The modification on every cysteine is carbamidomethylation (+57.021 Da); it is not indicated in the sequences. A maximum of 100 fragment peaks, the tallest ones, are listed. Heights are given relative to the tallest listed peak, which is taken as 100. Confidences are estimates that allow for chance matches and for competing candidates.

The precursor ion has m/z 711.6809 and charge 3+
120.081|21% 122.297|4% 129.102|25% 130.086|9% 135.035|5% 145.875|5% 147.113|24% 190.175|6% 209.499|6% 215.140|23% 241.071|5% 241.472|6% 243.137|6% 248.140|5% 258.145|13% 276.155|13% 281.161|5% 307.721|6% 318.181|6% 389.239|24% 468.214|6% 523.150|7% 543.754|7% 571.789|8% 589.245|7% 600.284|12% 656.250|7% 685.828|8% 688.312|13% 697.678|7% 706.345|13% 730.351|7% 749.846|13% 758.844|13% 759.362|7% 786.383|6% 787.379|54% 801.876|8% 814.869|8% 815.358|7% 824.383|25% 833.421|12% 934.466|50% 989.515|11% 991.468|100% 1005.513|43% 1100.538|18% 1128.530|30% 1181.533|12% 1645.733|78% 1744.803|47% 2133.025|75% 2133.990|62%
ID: [+43.0058]-MREEVVFGHATSEEVLEK (confidence 75%)
Fragment ions: 147.113: y1 | 276.155: y2 | 389.239: y3 | 833.421: y7 | 934.466: y8 | 1005.513: y9 | 571.789: y10(2+) | 589.245: b4 | 688.312: b5 | 787.379: b6 | 991.468: b8 | 1128.530: b9 | 600.284: b10(2+) | 758.844: b13(2+) | 1645.733: b14 | 1744.803: b15 | 129.102: y1-H2O | 130.086: y1-NH3 | 258.145: y2-H2O | 749.846: b13-H2O(2+) | 1100.538: a9 | 2133.025: precursor | 120.081: F immonium

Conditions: The study covers Spodoptera frugiperda and Trichoplusia ni. Sample conditions: strain: High Five; material: cells; extract: tryptic peptides, high pH reversed-phase prefractionated; method: MaxQuant Andromeda peak list, HCD FTMS. Enzyme used for proteolysis: trypsin. The software merged each recognised isotope cluster into one peak at charge 1.